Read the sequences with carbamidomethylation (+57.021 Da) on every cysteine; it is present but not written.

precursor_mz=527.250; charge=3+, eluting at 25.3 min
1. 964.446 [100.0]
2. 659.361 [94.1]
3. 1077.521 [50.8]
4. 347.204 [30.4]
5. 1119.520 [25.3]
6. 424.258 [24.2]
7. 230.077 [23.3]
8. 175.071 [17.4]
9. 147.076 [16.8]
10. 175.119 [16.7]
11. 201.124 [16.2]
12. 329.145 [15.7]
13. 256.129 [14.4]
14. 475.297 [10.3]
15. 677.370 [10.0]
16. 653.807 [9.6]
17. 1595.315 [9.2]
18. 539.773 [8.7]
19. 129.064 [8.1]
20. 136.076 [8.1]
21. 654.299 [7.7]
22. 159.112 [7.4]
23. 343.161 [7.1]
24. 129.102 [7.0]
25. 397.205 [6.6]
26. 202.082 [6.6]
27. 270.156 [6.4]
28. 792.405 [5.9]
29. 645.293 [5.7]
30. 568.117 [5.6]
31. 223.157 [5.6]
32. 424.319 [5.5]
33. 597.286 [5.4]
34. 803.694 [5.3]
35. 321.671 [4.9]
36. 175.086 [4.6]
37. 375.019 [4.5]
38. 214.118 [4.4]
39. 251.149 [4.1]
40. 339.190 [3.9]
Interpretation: SSVNDIGDDW[Oxidation]KATR
Confidence in the match: high
Competing matches: n/a
Elemental formula: C65H102N20O26 | Cleavages seen: 9 of 13 | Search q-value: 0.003 | Organism: Gallus gallus
Labelled peaks: 147.076 = a2; 175.071 = b2; 175.119 = y1; 202.082 = ND-CO internal; 214.118 = VN internal; 230.077 = ND internal; 256.129 = b3-H2O; 329.145 = VND internal; 339.190 = y5²⁺; 343.161 = NDI internal; 347.204 = y3; 475.297 = y4; 645.293 = y11-NH3²⁺; 653.807 = y11²⁺; 659.361 = y5-H2O; 677.370 = y5; 792.405 = y6; 964.446 = y8; 1077.521 = y9

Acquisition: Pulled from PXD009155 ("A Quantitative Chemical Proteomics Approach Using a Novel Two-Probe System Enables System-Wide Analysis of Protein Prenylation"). The study's record names Homo sapiens and Mus musculus. Peptides were generated by digestion with trypsin. Spectra from Q Exactive.